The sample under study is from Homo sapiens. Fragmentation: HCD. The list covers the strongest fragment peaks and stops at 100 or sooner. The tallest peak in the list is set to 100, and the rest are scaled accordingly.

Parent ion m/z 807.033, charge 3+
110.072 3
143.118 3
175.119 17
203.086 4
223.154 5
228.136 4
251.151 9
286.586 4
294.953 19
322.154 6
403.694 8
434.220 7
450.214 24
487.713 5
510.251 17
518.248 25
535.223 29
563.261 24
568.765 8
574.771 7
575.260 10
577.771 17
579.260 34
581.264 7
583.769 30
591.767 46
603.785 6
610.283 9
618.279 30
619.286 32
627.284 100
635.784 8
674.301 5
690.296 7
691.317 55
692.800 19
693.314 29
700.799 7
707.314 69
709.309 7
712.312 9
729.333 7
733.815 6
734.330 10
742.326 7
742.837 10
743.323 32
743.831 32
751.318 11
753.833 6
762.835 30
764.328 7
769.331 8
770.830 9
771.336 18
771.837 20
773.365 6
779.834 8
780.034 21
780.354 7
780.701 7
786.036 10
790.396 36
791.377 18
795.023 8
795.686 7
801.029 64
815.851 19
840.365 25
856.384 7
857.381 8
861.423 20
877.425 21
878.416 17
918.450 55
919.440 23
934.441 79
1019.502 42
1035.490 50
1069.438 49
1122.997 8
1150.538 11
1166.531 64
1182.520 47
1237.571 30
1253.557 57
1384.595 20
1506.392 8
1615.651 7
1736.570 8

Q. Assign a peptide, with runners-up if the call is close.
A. HIGSGEMGAGDGLAMTGAVQEQM[Oxidation]R 99%

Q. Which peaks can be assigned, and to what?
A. 175.119 y1 +R | 322.154 y2 +M[Oxidation] | 450.214 y3 +Q | 579.260 y4 +E | 707.314 y5 +Q | 403.694 y6²⁺ +V | 877.425 y7 +A | 934.441 y8 +G | 1035.490 y9 +T | 518.248 y9²⁺ | 1166.531 y10 +M | 583.769 y10²⁺ | 1237.571 y11 +A | 619.286 y11²⁺ | 251.151 b2 +HI | 581.264 b6 | 712.312 b7 +M | 769.331 b8 +G | 840.365 b9 +A | 1069.438 b12 +GDG | 535.223 b12²⁺ | 1182.520 b13 +L | 591.767 b13²⁺ | 1253.557 b14 +A | 627.284 b14²⁺ | 1384.595 b15 +M | 692.800 b15²⁺ | 743.323 b16²⁺ +T | 771.837 b17²⁺ +G | 1122.997 b23²⁺ | 690.296 y5-NH3 | 575.260 y10-NH3²⁺ | 610.283 y11-H2O²⁺ | 434.220 b5-H2O | 563.261 b6-H2O | 751.318 b8-H2O | 618.279 b14-H2O²⁺ | 734.330 b16-H2O²⁺ | 762.835 b17-H2O²⁺ | 223.154 a2 | 801.029 precursor-H2O³⁺ | 203.086 int AM | 228.136 int VQ | 110.072 imm H | 743.831 b16²⁺ 13C

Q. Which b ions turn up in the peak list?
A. b2, b6, b7, b8, b9, b12, b13, b14, b15, b16, b17 and b23.

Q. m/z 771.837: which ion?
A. What appears at m/z 771.837 is b17²⁺, namely the first 17 residues (HIGSGEMGAGDGLAMTG), charge 2+.

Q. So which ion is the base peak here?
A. mz=627.284; ion=b14²⁺; description=the first 14 residues (HIGSGEMGAGDGLA), charge 2+